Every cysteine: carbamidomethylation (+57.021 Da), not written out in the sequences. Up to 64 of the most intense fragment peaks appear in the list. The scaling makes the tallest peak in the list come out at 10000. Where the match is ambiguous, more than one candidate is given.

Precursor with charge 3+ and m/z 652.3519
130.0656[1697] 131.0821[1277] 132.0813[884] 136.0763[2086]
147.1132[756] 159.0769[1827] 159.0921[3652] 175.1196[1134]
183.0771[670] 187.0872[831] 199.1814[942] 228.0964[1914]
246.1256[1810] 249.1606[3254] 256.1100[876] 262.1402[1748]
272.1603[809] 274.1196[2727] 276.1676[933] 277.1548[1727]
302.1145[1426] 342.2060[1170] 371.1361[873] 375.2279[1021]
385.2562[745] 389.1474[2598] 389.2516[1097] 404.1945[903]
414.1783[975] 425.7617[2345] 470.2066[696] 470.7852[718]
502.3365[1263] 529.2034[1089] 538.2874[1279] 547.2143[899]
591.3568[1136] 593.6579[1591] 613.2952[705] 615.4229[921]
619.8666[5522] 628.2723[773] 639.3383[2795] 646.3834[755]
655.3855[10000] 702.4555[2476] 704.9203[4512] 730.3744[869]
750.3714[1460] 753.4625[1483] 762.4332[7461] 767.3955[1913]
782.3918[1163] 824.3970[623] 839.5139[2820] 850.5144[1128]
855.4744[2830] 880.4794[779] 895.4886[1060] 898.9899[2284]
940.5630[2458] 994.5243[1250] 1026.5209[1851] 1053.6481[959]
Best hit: ASSWDVAGGALTHSLLLTR
Match confidence: high
Modifications: none; Theoretical neutral mass: 1954.0272 Da; Precursor error: +3.4 ppm; Backbone bonds with an ion: 16 of 18; Protein match: ATPase PAAT (PAAT, Q9H8K7); Protein positions: 17-35; Taxon: Homo sapiens; Residues whose order the peaks leave open: A1-S2, G9-A10
What each peak is: 131.08 -> a2 | 159.08 -> b2 | 159.09 -> immonium W | 175.12 -> y1 | 228.10 -> b3-H2O | 246.13 -> SW-CO internal | 256.11 -> SW-H2O internal | 274.12 -> SW internal | 276.17 -> y2 | 302.11 -> WD internal | 371.14 -> SWD-H2O internal | 389.15 -> SWD internal | 389.25 -> y3 | 414.18 -> b4-H2O | 470.79 -> y8(2+) | 502.34 -> y4 | 529.20 -> b5-H2O | 547.21 -> b5 | 591.36 -> y11(2+) | 615.42 -> y5 | 619.87 -> y12(2+) | 628.27 -> b6-H2O | 646.38 -> y13-H2O(2+) | 655.39 -> y13(2+) | 702.46 -> y6 | 704.92 -> y14(2+) | 762.43 -> y15(2+) | 839.51 -> y7 | 855.47 -> y16(2+) | 898.99 -> y17(2+) | 940.56 -> y8 | 1053.65 -> y9

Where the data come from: In terms of species, the sample is from Homo sapiens. For these spectra the fragmentation method was HCD.